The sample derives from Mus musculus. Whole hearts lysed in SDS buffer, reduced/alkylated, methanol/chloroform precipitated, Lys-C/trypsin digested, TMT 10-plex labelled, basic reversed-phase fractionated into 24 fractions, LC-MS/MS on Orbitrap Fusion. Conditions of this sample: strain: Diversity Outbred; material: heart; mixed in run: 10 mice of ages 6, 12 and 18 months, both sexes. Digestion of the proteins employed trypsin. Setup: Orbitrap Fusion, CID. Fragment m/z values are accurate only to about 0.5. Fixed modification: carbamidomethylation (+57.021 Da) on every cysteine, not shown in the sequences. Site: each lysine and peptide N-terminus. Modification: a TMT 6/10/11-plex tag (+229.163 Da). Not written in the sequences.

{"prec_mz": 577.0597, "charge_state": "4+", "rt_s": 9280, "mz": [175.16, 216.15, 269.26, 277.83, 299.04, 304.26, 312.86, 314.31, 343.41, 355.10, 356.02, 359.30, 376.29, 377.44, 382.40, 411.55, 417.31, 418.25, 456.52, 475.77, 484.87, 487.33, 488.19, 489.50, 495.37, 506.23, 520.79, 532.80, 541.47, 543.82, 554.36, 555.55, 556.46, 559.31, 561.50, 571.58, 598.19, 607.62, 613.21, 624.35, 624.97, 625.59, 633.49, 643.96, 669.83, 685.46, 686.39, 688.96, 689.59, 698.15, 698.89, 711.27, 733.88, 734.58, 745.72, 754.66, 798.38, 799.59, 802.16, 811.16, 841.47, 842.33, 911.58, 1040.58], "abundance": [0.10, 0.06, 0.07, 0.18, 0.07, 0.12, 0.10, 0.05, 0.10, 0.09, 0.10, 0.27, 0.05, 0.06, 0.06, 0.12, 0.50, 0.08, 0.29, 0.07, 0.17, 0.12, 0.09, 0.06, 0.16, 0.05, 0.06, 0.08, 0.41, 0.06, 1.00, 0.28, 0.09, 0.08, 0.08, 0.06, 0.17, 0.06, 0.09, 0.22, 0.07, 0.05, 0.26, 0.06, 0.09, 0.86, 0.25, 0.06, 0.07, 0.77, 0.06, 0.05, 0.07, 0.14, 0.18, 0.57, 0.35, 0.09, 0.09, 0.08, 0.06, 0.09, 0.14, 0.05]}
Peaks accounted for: 175.16 y1 +R, 304.26 y2 +E, 417.31 y3 +L, 554.36 y4 +H, 277.83 y4^2+, 685.46 y5 +M, 343.41 y5^2+, 911.58 y7 +LL, 456.52 y7^2+, 1040.58 y8 +E, 520.79 y8^2+, 613.21 y10^2+ +LA, 669.83 y11^2+ +L, 733.88 y12^2+ +E, 841.47 y14^2+ +SQ, 359.30 b1 +E, 487.33 b2 +Q, 624.35 b3 +H, 312.86 b3^2+, 484.87 b6^2+ +SQE, 541.47 b7^2+ +L, 598.19 b8^2+ +L, 633.49 b9^2+ +A, 698.15 b10^2+ +E, 754.66 b11^2+ +L, 811.16 b12^2+ +L, 688.96 b10-18^2+, 802.16 b12-18^2+, 798.38 y6 or y13^2+, 418.25 y3 M+1, 555.55 y4 M+1, 686.39 y5 M+1
Possible sequences: {"EQHSQELLAELLMHLER": "almost certain, 99%"}
Elemental formula: C97[13C]4H166N27[15N]O31S
Explained intensity: 76%
Protein match: FAST kinase domain-containing protein 4 (Tbrg4, Q91YM4)
Residues: 195-211
Order not shown by the fragments: S4-Q5